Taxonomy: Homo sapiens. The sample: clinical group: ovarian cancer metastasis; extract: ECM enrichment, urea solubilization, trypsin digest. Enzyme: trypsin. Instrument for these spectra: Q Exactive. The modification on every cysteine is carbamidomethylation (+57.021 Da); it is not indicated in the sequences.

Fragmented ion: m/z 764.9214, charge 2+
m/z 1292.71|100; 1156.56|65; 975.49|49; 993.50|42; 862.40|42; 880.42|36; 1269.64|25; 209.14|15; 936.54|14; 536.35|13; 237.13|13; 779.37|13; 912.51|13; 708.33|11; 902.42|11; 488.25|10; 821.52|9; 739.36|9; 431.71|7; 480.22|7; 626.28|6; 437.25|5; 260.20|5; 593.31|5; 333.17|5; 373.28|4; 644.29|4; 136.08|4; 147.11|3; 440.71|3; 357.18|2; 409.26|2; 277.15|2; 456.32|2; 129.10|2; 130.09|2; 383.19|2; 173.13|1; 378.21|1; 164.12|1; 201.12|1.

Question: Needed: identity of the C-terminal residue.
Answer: That is lysine (K).

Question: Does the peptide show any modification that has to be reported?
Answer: Yes, as follows: deamidation on N6.

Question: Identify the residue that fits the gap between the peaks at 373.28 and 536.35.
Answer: A gap of 163.07 fits tyrosine (Y), residue mass 163.06.

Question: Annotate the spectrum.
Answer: 129.10 (y1-H2O); 130.09 (y1-NH3); 136.08 (imm. Y); 147.11 (y1); 209.14 (a2); 237.13 (b2); 260.20 (y2); 277.15 (internal IY); 333.17 (b3-H2O); 357.18 (internal NEI); 373.28 (y3); 378.21 (internal TIY); 431.71 (b8-H2O++); 440.71 (b8++); 480.22 (b4); 488.25 (b9-H2O++); 536.35 (y4); 593.31 (b5); 708.33 (b6); 779.37 (b7); 821.52 (y7); 862.40 (b8-H2O); 880.42 (b8); 936.54 (y8); 975.49 (b9-H2O); 993.50 (b9); 1156.56 (b10); 1269.64 (b11); 1292.71 (y11)

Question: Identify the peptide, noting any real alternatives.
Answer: HVNEIN[Deamidated]ATIYLLK
Match confidence: near certain, 99%

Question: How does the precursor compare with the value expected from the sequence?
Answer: Since the calculated m/z is 764.9221, the error works out to -0.9 ppm.

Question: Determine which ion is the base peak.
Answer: m/z 1292.71 is assigned as y11, that is, the last 11 residues (NEINATIYLLK), charge 1+.

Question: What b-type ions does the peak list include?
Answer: b2, b4, b5, b6, b7, b8, b9, b10 and b11.

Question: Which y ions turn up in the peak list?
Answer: y1, y2, y3, y4, y7, y8 and y11.